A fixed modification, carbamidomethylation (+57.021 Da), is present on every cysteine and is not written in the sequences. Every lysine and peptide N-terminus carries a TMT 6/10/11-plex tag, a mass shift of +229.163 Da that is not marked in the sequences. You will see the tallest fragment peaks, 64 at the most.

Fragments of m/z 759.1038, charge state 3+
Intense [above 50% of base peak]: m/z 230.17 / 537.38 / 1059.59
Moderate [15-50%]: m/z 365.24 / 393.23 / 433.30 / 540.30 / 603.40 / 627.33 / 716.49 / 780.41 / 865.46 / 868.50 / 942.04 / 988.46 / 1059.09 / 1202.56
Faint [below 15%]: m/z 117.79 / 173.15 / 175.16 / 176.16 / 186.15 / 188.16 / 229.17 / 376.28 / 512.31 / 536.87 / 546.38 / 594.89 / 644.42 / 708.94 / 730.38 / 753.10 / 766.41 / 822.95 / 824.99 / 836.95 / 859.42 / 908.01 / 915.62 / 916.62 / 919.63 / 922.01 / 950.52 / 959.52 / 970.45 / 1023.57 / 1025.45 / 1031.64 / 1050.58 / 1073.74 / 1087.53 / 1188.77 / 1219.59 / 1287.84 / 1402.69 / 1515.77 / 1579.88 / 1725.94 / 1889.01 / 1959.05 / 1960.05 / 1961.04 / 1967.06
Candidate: YFSMTEVDKLGIGK
Estimated probability: 0.99
Modified residues: only the fixed ones; Calculated mass: 2274.2902 Da; Matched intensity: 69%; Measured neutral mass: 2274.290 Da; Residues the ladder does not order: M4-T5
Peak labels: cleaved tag 230.17, a1 365.24, y1 376.28, b1 393.23, y2 433.30, a2 512.31, y6 2+ 537.38, b2 540.30, y3 546.38, y7 2+ 594.89, y4 603.40, b3 627.33, y8 2+ 644.42, y9 2+ 708.94, y5 716.49, prec-H2O 3+ 753.10, b9 2+ 780.41, y11 2+ 824.99, b10 2+ 836.95, b5 859.42, b11 2+ 865.46, y12 2+ 868.50, b12 2+ 922.01, y13 2+ 942.04, b13 2+ 950.52, b6-H2O 970.45, b6 988.46, y6 1073.74, b7 1087.53, y7 1188.77, b8 1202.56, y8 1287.84

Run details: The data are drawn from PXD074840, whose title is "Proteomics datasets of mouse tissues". Sampled organism(s): Mus musculus. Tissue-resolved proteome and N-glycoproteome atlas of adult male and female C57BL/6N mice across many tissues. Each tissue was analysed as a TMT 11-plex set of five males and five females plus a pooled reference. Recorded for this sample: strain: C57BL/6N; sex: male and female mixed in TMT set. Peptides were produced with trypsin as the protease. The peptide ions were fragmented by HCD; the mass spectrometer was Orbitrap Exploris 240.